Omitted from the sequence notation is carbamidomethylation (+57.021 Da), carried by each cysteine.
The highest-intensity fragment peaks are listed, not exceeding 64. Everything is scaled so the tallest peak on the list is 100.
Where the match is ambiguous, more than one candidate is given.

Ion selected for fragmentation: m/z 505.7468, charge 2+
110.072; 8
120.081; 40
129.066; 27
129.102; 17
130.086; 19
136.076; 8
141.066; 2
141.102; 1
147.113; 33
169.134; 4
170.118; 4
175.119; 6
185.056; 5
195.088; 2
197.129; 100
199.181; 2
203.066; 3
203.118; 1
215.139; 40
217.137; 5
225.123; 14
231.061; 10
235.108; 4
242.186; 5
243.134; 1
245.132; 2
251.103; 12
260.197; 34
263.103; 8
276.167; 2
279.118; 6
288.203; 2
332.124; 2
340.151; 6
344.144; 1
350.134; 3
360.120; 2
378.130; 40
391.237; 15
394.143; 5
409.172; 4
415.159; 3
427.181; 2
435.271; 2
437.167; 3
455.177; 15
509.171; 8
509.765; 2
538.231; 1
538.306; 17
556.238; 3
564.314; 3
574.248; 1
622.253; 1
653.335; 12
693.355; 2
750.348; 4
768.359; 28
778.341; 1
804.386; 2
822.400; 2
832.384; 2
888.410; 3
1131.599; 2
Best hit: EIDDFMLK (very strong)
Mods: none; Chemical formula: C45H71N9O15S; Precursor mass error: +0.0 ppm; Matched intensity: 63%; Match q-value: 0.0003
What each peak is: y1+ 147.113, y2+ 260.197, y3+ 391.237, y4+ 538.306, y5+ 653.335, y6+ 768.359, b2+ 243.134, y1-H2O+ 129.102, y1-NH3+ 130.086, y2-H2O+ 242.186, y6-H2O+ 750.348, b2-H2O+ 225.123, b3-H2O+ 340.151, b4-H2O+ 455.177, a2+ 215.139, int(DD-CO) 203.066, int(ML-CO) 217.137, int(DD) 231.061, int(DF-CO) 235.108, int(ML) 245.132, int(DF) 263.103, int(FM) 279.118, int(IDD) 344.144, int(DDF) 378.130, int(DFM) 394.143, int(DDFM) 509.171, imm F 120.081

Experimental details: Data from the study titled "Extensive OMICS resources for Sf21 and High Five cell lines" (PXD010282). The study's record names Spodoptera frugiperda and Trichoplusia ni. Recorded for this sample: strain: Sf21; material: cells; extract: tryptic peptides, high pH reversed-phase prefractionated; method: MaxQuant Andromeda peak list, HCD FTMS. Protein cleavage by trypsin. The peak lists were processed by MaxQuant, which moves fragments of known charge to their 1+ m/z.